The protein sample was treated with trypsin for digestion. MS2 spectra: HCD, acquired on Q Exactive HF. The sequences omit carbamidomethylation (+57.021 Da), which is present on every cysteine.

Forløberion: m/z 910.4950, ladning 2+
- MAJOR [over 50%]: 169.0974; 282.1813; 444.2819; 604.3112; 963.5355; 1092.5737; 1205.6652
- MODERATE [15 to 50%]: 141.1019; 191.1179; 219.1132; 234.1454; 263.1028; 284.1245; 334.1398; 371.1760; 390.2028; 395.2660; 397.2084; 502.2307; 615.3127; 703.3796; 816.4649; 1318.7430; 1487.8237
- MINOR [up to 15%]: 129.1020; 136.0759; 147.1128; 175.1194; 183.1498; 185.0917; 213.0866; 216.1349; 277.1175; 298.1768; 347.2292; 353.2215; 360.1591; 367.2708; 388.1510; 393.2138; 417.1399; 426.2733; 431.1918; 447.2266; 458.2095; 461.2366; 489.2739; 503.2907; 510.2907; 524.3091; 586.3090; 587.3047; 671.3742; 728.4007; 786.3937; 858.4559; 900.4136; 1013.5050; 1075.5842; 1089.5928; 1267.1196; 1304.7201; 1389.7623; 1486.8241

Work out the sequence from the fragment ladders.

The precursor ion at m/z 910.4950 carries charge 2+, so its neutral mass is 1818.975 Da.

Starting from water plus a proton (19.018), the y series reads from the C-terminus:
y1 147.1128: +128.0950 = K
y2 234.1454: +87.0326 = S
y3 347.2292: +113.0838 = L/I
y4 444.2819: +97.0527 = P
y5 604.3112: +160.0293 = C(+57.02)
y6 703.3796: +99.0684 = V
y7 816.4649: +113.0853 = L/I
y8 963.5355: +147.0706 = F
y9 1092.5737: +129.0382 = E
y10 1205.6652: +113.0915 = L/I
y11 1318.7430: +113.0778 = L/I
y13 1486.8241: +168.0811 = a gap consistent with A + P
Interval from the last y ion to the full peptide (MH+): 333.16 = a gap consistent with F + W

Start at 1.007 (a proton) and follow the b series from the N-terminus:
b2 219.1132: +218.1059 = a gap consistent with A + F
b3 334.1398: +115.0266 = D
b4 431.1918: +97.0520 = P
b5 502.2307: +71.0389 = A
b6 615.3127: +113.0820 = L/I
b7 728.4007: +113.0880 = L/I

Putting the steps together: (218.1059 Da)DPALLEFLVCPLSK. This is not a full sequence. L is written for L/I.

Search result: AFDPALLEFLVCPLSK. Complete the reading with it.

218.1059: AF, 218.106 by calculation
The peptide's calculated mass is 1818.959 Da.

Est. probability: 0.90
Marked peaks:
m/z 444.2819: y4
m/z 604.3112: y5
m/z 282.1813: internal PAL
m/z 169.0974: internal PA
m/z 1092.5737: y9
m/z 963.5355: y8
m/z 1205.6652: y10
m/z 284.1245: internal DPA
m/z 703.3796: y6
m/z 615.3127: b6
m/z 334.1398: b3
m/z 234.1454: y2
m/z 816.4649: y7
m/z 191.1179: a2
m/z 1318.7430: y11
m/z 395.2660: internal PALL
m/z 219.1132: b2
m/z 371.1760: internal CPL
m/z 141.1019: internal PA-CO
m/z 263.1028: internal FD
m/z 502.2307: b5
m/z 390.2028: internal LEF
m/z 397.2084: internal DPAL
m/z 1487.8237: y13 M+1
m/z 671.3742: internal PALLEF
m/z 728.4007: b7
m/z 1486.8241: y13
m/z 586.3090: y5-H2O
m/z 524.3091: internal PALLE
m/z 298.1768: internal PLS
m/z 458.2095: internal CPLS
m/z 431.1918: b4
m/z 129.1020: y1-H2O
m/z 277.1175: internal EF
m/z 426.2733: y4-H2O
m/z 147.1128: y1
m/z 216.1349: y2-H2O
m/z 489.2739: internal EFLV
m/z 347.2292: y3
m/z 185.0917: internal DP-CO
m/z 213.0866: internal DP